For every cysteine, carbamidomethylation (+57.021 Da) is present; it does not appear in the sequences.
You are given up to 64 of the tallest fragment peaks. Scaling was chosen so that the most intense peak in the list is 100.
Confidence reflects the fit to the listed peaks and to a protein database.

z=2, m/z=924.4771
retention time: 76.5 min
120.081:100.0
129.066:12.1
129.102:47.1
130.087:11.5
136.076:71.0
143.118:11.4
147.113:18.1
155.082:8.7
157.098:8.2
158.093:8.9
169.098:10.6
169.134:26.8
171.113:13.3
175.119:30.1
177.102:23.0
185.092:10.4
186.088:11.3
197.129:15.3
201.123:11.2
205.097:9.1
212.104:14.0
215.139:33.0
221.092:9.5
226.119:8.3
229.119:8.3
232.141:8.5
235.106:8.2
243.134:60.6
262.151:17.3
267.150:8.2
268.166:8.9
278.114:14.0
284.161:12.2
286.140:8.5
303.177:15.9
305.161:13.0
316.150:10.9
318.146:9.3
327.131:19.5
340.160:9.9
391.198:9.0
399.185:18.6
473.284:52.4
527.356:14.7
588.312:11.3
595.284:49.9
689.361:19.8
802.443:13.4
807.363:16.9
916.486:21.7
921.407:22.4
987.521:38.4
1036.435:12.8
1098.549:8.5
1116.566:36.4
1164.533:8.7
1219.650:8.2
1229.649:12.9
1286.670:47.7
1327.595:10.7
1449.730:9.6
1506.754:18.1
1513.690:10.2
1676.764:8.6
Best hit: IEVGYGLEANLTDAVAGR
Confidence: 99%
Mods: none
Elemental formula: C80H130N22O28
Protein's organism: Treponema denticola
Precursor neutral mass: 1846.940 Da
Fragment assignments: 175.119 = y1 +R, 232.141 = y2 +G, 303.177 = y3 +A, 473.284 = y5 +AV, 588.312 = y6 +D, 689.361 = y7 +T, 802.443 = y8 +L, 916.486 = y9 +N, 987.521 = y10 +A, 1116.566 = y11 +E, 1229.649 = y12 +L, 1286.670 = y13 +G, 1449.730 = y14 +Y, 1506.754 = y15 +G, 243.134 = b2 +IE, 158.093 = y1-NH3, 1098.549 = y11-H2O, 215.139 = a2, 129.066 = int. AG, 129.102 = int. VG-CO, 143.118 = int. GL-CO, 157.098 = int. VG, 171.113 = int. GL, 186.088 = int. AN, 201.123 = int. EV-CO, 221.092 = int. GY, 229.119 = int. EV, 278.114 = int. GYG, 286.140 = int. EVG, 391.198 = int. GYGL, 136.076 = immonium Y

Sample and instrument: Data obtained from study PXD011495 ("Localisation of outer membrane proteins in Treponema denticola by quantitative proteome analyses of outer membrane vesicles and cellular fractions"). The material is from Treponema denticola ATCC 35405. The sample: strain: ATCC 35405. Proteins were subjected to digestion with trypsin. Acquired on Q Exactive with HCD.